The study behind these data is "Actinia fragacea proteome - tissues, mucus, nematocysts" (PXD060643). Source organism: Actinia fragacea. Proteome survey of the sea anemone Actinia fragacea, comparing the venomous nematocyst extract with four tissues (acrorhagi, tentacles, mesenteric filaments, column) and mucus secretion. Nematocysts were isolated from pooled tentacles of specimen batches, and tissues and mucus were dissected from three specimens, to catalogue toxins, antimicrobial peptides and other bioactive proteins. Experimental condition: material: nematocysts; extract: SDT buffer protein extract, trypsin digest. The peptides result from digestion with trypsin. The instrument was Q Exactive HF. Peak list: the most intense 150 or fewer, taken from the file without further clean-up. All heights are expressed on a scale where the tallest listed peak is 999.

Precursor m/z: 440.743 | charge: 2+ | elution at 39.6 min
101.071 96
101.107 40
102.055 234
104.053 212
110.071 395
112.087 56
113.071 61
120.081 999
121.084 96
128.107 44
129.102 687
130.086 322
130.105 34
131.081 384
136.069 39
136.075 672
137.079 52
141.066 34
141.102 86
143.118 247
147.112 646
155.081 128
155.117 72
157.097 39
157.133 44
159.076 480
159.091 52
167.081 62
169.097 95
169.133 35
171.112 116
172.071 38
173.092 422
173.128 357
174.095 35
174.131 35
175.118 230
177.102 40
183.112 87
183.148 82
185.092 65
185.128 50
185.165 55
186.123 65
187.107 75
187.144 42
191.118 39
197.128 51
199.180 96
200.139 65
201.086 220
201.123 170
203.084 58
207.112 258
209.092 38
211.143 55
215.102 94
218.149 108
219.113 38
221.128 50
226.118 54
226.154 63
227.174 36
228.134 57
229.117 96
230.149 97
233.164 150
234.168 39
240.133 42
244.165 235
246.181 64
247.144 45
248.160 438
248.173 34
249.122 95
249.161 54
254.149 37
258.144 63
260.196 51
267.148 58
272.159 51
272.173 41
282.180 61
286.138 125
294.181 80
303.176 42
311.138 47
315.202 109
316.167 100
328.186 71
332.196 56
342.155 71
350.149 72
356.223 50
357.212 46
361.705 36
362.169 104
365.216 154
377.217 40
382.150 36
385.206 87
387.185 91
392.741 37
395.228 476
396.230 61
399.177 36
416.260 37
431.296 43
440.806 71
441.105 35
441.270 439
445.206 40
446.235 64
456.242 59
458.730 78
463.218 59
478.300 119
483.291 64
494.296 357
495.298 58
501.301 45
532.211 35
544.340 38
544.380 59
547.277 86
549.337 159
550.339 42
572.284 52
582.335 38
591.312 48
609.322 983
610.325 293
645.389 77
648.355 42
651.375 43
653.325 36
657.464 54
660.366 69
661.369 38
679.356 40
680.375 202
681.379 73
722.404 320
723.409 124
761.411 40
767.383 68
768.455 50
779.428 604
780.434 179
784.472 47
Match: TGIDVFTK
Confidence in the match: 99%
Modified residues: none
Elemental formula: C40H65N9O13
Calculated monoisotopic mass: 879.4702 Da
Protein: Vacuolar protein sorting-associated protein 13A-like (LOC116294988, A0A6P8HSY8)
Residues: 2281-2288
Residues whose order the peaks leave open: none
Labelled peaks:
immonium K 101.107
immonium F 120.081
immonium F M+1 121.084
y1-H2O 129.102
y1-NH3 130.086
y1-H2O M+1 130.105
a2 131.081
b2-H2O 141.066
int GI-CO 143.118
y1 147.112
b2 159.076
int GI 171.112
int DV-CO 187.107
int ID-CO 201.123
int DV 215.102
int FT-CO 221.128
int ID 229.117
y2-H2O 230.149
a3 244.165
int VF 247.144
y2 248.160
int FT 249.122
y2 M+1 249.161
b3-H2O 254.149
b3 272.159
int GID 286.138
int IDV 328.186
y6 2+ 361.705
int DVF 362.169
y3-H2O 377.217
int GIDV 385.206
b4 387.185
y3 395.228
y3 M+1 396.230
int DVFT 463.218
y4 494.296
y4 M+1 495.298
y5-H2O 591.312
y5 609.322
y5 M+1 610.325
y6 722.404
y6 M+1 723.409
y7-H2O 761.411
y7 779.428
y7 M+1 780.434